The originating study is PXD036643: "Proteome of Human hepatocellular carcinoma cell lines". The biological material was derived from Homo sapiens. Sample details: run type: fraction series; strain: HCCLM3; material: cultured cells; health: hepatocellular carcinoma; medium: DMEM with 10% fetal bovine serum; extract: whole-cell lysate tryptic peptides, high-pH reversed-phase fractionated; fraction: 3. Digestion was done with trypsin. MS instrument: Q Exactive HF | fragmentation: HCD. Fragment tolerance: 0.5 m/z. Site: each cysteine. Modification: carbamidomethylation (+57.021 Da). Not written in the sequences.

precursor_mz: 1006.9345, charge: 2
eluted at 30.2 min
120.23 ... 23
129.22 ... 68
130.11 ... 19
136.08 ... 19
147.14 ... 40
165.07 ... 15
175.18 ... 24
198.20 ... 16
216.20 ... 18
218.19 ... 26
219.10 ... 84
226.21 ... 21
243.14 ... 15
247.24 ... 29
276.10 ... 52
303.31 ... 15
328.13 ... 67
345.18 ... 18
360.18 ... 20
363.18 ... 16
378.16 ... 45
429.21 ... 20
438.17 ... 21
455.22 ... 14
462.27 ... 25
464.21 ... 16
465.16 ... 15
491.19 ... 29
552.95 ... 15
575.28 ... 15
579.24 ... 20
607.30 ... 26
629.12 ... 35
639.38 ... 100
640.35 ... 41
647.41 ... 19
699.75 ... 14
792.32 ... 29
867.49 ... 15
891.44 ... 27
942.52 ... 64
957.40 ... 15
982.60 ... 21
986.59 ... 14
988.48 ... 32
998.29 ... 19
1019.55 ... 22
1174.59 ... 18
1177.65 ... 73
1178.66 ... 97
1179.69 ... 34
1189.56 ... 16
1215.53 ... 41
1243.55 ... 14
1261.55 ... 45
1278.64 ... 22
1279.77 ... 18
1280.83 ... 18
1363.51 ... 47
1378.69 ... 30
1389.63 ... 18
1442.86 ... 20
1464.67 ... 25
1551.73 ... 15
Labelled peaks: nothing assigned
Interpretation: unassigned
Observed mass: 2011.854 Da